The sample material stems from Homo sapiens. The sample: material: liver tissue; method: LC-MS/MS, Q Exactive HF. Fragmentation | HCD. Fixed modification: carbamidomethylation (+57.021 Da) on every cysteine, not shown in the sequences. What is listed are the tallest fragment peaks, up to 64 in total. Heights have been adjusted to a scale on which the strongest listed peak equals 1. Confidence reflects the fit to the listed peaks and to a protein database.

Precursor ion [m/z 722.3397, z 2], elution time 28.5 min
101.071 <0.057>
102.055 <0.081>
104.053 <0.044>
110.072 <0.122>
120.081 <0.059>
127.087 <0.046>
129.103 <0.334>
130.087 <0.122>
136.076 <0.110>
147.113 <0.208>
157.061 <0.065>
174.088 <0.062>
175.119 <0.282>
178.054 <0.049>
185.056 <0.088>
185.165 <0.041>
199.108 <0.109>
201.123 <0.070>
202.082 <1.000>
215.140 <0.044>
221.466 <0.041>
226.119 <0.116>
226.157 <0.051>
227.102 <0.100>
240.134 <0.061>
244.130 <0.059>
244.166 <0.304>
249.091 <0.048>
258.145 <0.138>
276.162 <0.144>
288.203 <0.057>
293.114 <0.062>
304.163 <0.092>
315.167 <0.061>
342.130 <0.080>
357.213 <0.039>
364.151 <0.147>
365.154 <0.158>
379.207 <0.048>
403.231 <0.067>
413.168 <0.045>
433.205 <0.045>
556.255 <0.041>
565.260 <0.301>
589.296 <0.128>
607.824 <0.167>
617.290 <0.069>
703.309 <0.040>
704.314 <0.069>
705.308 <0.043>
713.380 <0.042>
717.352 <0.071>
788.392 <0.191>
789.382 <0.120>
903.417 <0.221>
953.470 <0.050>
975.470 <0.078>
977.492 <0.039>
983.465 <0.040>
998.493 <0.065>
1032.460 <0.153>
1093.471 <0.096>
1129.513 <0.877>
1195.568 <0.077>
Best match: SNIPEDAQGVEER
Probability correct: 99%
Also possible: none
Modified residues: none
Elemental formula: C58H94N18O25
Calculated monoisotopic mass: 1442.6638 Da
Error: +0.8 ppm
Intensity explained: 51%
Backbone bonds with an ion: 10 of 12
Source protein: Kinesin-like protein KIF13B (KIF13B, Q9NQT8)
Position in protein: 1306-1318
Residues whose order the peaks leave open: S1-N2, G9-V10
Annotation: 202.082 is b2, 1129.513 is y10, 565.260 is y10++, 175.119 is y1, 903.417 is y8, 788.392 is y7, 1032.460 is y9, 589.296 is y5, 199.108 is int(PE-CO), 227.102 is int(PE), 304.163 is y2, 185.056 is b2-NH3, 102.055 is E immonium, 342.130 is int(PED), 717.352 is y6, 174.088 is a2, 315.167 is b3, 101.071 is Q immonium, 413.168 is int(PEDA), 433.205 is y3, 556.255 is y10-H2O++